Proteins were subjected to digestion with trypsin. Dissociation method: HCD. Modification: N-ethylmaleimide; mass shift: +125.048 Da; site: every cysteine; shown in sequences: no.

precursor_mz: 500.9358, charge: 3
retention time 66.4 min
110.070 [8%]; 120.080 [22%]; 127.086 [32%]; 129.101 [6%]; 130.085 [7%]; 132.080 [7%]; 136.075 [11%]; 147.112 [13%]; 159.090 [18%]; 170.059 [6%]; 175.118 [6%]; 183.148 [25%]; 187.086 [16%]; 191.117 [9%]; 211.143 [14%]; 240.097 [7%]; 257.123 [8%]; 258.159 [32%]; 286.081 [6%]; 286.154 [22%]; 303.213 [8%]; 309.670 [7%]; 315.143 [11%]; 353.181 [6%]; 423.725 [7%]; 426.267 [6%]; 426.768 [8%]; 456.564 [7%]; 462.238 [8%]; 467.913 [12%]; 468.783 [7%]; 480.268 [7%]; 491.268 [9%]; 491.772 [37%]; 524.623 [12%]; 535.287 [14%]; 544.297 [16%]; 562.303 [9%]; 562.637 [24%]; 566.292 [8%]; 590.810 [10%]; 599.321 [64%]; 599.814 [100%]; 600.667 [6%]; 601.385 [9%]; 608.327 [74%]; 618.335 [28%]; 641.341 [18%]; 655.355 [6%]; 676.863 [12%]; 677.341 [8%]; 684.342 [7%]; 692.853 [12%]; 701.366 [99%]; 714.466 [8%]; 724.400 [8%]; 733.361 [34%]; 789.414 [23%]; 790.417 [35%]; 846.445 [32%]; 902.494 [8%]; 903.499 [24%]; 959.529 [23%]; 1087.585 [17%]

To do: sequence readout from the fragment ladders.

The precursor sits at m/z 500.9358 with charge 3+, so the neutral mass is 1499.786 Da.

Starting from water plus a proton (19.018), the y series reads from the C-terminus:
y1 147.112: +128.094 = K
y2 303.213: +156.101 = R
y4 618.335: +315.122 = possibly E + W
y5 733.361: +115.026 = D
y6 846.445: +113.084 = L/I
y7 959.529: +113.084 = L/I
y8 1087.585: +128.056 = Q
How far from the last y ion to MH+? 413.21 = a stretch of undetermined residues

The b series goes from the N-terminus, and its starting value is a proton (1.007):
b2 286.154: +285.147 = possibly E + R, or V + W
b ion 655.355: +369.201 = a stretch of undetermined residues

Joining the ladders at b 286.154 and y 1087.585: 128.06 = Q

What the steps support is [285.147 Da]QQLLD[315.122 Da]RK; they leave the rest open. Read L as L or I.

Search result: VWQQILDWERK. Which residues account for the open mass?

Gap 285.147 -> VW (285.148)
Gap 315.122 -> WE (315.122)
Its calculated mass is 1499.788 Da, and the precursor gives 1499.786.

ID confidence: near certain, 99%
Peak annotations:
y1 147.11
y2 303.21
y4 618.34
y4(2+) 309.67
y5 733.36
y6 846.45
y6(2+) 423.73
y7 959.53
y7(2+) 480.27
y8 1087.59
y8(2+) 544.30
y9(2+) 608.33
y10(2+) 701.37
y10(3+) 467.91
b2 286.15
b5 655.36
y1-18 129.10
y1-17 130.09
y8-18(2+) 535.29
y9-18(2+) 599.32
y9-17(2+) 599.81
y10-17(2+) 692.85
a2 258.16
QQ internal 257.12
WQ internal 315.14
Imm-W 159.09